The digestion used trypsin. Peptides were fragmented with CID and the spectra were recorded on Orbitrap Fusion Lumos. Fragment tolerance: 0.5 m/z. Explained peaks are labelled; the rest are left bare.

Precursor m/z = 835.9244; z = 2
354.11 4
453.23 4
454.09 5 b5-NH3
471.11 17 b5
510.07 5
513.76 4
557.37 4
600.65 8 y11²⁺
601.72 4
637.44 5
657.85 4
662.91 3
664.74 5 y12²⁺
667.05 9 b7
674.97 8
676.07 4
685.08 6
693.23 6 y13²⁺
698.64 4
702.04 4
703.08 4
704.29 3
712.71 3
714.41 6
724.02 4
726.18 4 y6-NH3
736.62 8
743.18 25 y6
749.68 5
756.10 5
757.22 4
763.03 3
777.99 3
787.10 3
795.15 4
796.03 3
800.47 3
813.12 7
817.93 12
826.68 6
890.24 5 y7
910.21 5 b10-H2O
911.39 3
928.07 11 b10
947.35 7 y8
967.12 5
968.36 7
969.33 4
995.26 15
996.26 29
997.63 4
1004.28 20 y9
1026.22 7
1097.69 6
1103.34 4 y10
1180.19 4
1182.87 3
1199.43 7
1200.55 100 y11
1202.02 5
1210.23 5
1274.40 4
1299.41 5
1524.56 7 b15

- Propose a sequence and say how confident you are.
  1) GDLGQPVGGFPEELQK (confidence 0.99)

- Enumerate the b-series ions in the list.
  b5, b7, b10 and b15.